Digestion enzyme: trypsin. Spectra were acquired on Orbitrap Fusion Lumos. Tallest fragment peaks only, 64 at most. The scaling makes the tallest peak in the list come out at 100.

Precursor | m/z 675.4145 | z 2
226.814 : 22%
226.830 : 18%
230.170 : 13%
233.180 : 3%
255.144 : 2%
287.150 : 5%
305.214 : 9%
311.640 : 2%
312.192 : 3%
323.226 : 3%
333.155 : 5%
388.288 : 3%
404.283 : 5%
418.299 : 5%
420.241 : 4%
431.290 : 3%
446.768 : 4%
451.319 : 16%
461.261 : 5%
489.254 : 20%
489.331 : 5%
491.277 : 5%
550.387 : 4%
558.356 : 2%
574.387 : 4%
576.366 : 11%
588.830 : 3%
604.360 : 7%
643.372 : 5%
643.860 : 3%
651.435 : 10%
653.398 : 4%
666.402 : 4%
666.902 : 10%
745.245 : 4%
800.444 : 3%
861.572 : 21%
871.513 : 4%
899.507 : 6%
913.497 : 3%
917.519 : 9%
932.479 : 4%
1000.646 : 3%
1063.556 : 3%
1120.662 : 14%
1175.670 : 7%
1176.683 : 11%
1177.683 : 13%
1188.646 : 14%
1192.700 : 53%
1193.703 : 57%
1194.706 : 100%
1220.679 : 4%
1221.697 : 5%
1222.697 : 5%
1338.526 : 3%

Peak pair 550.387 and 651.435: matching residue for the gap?
With a residue mass of 101.048, threonine (T) matches the gap of 101.048.

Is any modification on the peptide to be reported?
Yes: a TMTpro tag on K9.

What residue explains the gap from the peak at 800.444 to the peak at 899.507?
Difference 99.063, in line with valine (V) (residue mass 99.068).

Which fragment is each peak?
861.572 → y5
489.254 → b4
451.319 → y1
666.902 → parent-NH3++
651.435 → y3
305.214 → tag ion
899.507 → b8
461.261 → a4
333.155 → b3
666.402 → parent-H2O++
550.387 → y2
871.513 → a8
431.290 → y5++
800.444 → b7
1000.646 → y6-NH3

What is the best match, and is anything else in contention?
1. NAFRPLTVK[TMTpro], secure

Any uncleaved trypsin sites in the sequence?
No missed cleavages.

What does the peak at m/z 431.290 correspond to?
The peak at m/z 431.290 comes from y5++, that is, the last 5 residues (PLTVK), charge 2+.

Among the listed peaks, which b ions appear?
b3, b4, b7 and b8.

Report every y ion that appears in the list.
y1, y2, y3 and y5.